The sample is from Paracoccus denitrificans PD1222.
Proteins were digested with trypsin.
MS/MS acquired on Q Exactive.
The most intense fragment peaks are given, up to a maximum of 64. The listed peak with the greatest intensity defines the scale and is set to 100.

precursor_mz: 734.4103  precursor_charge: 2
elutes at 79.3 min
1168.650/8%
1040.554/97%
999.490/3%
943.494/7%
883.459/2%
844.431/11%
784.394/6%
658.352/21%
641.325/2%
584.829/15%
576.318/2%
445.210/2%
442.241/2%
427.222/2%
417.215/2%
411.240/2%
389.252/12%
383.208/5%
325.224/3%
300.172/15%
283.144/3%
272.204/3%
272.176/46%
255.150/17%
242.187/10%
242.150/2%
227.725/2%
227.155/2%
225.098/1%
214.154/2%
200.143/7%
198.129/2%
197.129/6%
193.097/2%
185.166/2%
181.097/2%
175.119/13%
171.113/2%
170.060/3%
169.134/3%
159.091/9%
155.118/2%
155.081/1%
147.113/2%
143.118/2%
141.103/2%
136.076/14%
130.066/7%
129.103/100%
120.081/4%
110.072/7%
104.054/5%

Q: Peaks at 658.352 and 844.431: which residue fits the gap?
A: Peak-to-peak difference 186.079; matches tryptophan (W), residue mass 186.079.

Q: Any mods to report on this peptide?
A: No, none.

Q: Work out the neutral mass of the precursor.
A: 1466.806 Da, which is the difference m/z − 1.00728 multiplied by 2.

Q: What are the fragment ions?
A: 155.081 [internal PG] | 159.091 [immonium W] | 169.134 [internal PV-CO] | 175.119 [y1] | 197.129 [internal PV] | 242.187 [internal LK] | 272.176 [a2] | 300.172 [b2] | 325.224 [internal KPV] | 383.208 [internal PVW] | 389.252 [y3] | 411.240 [b3-NH3] | 576.318 [y10-NH3^2] | 584.829 [y10^2] | 641.325 [y6-NH3] | 658.352 [y6] | 844.431 [y7] | 943.494 [y8] | 1040.554 [y9] | 1168.650 [y10]

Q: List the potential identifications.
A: WLKPVWPGDTLR - 99%